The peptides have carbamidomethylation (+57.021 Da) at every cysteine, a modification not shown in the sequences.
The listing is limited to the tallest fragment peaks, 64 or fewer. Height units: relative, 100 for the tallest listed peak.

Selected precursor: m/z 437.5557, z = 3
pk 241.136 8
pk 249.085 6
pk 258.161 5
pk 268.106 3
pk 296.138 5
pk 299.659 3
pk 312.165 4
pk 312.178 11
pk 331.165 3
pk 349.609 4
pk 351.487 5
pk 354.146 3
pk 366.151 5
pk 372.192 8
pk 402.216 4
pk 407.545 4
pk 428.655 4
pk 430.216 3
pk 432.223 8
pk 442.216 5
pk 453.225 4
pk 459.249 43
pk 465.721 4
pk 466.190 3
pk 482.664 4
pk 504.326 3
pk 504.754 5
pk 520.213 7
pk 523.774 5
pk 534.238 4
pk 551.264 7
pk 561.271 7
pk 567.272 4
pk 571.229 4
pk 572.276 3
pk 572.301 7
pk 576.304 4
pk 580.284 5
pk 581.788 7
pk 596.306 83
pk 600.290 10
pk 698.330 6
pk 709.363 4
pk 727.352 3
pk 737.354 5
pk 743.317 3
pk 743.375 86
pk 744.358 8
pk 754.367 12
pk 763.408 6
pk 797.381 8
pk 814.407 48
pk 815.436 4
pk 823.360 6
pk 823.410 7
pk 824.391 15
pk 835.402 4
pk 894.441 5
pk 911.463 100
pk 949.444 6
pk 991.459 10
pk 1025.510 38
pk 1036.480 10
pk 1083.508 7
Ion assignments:
312.18	y2
459.25	y3
596.31	y4
743.38	y5
372.19	y5(2+)
814.41	y6
911.46	y7
1025.51	y8
442.22	y3-17
797.38	y6-17
894.44	y7-17
504.75	y8-17(2+)
551.26	b5-17
698.33	b6-17
835.40	b7-17
258.16	a2
453.23	int(PAFH)
600.29	int(PAFHF)
737.35	int(PAFHFH)
Match: WVNPAFHFHR (99%)
Mods: none; Molecular formula: C64H83N19O12; Mass error: -1.2 ppm; Matched intensity: 66%; Bonds covered: 7 of 9; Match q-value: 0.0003; Order not fixed by the main ion series: W1-V2, H9-R10

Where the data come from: This one is from Adineta vaga. Recorded for this sample: material: whole animal soluble protein extract. The digestion used trypsin. Source instrument: timsTOF Pro.